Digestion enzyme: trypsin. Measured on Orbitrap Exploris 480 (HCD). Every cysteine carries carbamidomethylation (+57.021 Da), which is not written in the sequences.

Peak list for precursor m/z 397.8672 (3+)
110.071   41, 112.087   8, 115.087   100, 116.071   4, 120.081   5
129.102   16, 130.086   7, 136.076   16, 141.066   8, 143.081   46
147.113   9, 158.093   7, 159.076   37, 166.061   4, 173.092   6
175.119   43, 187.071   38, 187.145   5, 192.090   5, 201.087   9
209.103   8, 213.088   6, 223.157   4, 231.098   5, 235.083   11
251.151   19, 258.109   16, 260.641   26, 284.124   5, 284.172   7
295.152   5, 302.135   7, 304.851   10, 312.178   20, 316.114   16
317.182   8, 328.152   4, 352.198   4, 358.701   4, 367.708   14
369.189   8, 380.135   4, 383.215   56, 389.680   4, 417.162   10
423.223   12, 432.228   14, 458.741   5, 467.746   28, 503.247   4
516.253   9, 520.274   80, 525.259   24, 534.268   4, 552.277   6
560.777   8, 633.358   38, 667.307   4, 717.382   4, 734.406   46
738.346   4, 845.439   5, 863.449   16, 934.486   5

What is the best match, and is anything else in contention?
AADAETLHAHR
Certainty: firm
Not ruled out: none

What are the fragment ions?
175.119,y1
312.178,y2
383.215,y3
520.274,y4
260.641,y4(2+)
633.358,y5
317.182,y5(2+)
734.406,y6
367.708,y6(2+)
863.449,y7
432.228,y7(2+)
934.486,y8
467.746,y8(2+)
525.259,y9(2+)
560.777,y10(2+)
143.081,b2
258.109,b3
158.093,y1-17
295.152,y2-17
503.247,y4-17
717.382,y6-17
358.701,y6-18(2+)
845.439,y7-18
423.223,y7-18(2+)
458.741,y8-18(2+)
516.253,y9-18(2+)
115.087,a2
159.076,internal AD-28
173.092,internal AE-28
187.071,internal AD
201.087,internal AE
209.103,internal HA
213.088,internal ET-18
223.157,internal LH-28
231.098,internal ET
251.151,internal LH
284.124,internal AET-18
302.135,internal AET
316.114,internal DAE
352.198,internal TLH
417.162,internal DAET
110.071,imm. H
112.087,imm. R-17

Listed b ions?
b2 and b3.

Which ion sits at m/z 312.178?
m/z 312.178 = y2; the last 2 residues (HR), charge 1+.